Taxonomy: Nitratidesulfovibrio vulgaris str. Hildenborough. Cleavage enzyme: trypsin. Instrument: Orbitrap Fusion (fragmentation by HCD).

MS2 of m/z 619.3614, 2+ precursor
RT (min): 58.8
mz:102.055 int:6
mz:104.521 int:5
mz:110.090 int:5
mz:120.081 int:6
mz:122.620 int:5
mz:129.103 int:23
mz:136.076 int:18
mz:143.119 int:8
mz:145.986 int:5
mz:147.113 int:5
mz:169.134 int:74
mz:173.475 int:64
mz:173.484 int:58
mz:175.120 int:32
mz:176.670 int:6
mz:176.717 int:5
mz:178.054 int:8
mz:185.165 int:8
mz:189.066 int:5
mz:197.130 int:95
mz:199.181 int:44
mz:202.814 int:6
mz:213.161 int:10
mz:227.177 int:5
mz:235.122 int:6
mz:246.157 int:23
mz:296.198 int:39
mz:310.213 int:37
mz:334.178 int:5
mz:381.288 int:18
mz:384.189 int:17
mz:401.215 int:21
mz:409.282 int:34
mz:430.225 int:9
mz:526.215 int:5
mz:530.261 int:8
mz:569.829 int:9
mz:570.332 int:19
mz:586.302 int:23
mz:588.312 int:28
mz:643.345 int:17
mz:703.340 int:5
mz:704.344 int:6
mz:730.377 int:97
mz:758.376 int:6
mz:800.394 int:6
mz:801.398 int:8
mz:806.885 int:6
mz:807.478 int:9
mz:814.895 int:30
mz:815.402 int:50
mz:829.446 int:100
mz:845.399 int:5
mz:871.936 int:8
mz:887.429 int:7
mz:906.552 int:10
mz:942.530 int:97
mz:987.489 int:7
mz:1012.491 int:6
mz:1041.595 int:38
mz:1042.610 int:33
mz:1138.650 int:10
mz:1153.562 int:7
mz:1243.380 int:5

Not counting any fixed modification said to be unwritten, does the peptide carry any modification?
The answer is no.

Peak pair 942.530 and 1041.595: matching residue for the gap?
Delta = 99.065; match: valine (V) (residue mass 99.068).

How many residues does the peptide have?
Peptide length = 11 residues.

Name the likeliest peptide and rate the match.
VPVIVSIEPER
Reliability: 99%
Other possibilities: none found

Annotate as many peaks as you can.
| m/z | ion |
|---|---|
| 102.055 | E immonium |
| 169.134 | a2 |
| 175.120 | y1 |
| 185.165 | int VI-CO |
| 197.130 | b2 |
| 213.161 | int VI |
| 296.198 | b3 |
| 310.213 | int PVI |
| 381.288 | a4 |
| 384.189 | y3-NH3 |
| 401.215 | y3 |
| 409.282 | b4 |
| 530.261 | y4 |
| 569.829 | y10^2 |
| 643.345 | y5 |
| 730.377 | y6 |
| 829.446 | y7 |
| 942.530 | y8 |
| 1041.595 | y9 |
| 1138.650 | y10 |

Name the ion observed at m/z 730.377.
m/z 730.377 is identified as y6, representing the last 6 residues (SIEPER), charge 1+.

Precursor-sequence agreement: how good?
We calculate m/z 619.3612, so the error is +0.4 ppm.